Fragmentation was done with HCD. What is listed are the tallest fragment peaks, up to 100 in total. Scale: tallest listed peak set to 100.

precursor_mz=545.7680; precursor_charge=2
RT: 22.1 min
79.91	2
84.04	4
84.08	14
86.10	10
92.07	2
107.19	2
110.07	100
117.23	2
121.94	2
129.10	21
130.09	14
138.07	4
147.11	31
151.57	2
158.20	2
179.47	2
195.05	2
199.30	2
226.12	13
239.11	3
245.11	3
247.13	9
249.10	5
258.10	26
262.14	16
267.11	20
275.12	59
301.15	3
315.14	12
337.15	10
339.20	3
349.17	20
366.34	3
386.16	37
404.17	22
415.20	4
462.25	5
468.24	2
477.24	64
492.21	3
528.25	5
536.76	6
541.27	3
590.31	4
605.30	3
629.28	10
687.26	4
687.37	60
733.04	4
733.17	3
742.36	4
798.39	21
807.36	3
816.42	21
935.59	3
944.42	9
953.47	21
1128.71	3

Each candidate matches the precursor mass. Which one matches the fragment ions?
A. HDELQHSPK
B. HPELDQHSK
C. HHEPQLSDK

C, namely HHEPQLSDK. Ion matches (b and y): 4 for A, 4 for B and 16 for C.

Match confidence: 99%
Assignments:
y_1 147.11
y_2 262.14
y_3 349.17
y_4 462.25
y_5 590.31
y_6 687.37
y_7 816.42
y_8 953.47
y_8^2+ 477.24
b_2 275.12
b_3 404.17
b_5 629.28
b_5^2+ 315.14
b_6 742.36
b_7^2+ 415.20
b_8 944.42
y_1-H2O 129.10
y_1-NH3 130.09
y_2-NH3 245.11
y_7-H2O 798.39
b_3-H2O 386.16
a_2 247.13
p-H2O^2+ 536.76
internal PQ 226.12
internal HE-CO 239.11
internal HE-H2O 249.10
internal HE 267.11
internal PQL 339.20
E-H2O immonium 84.04
K-NH3 immonium 84.08
L/I immonium 86.10
H immonium 110.07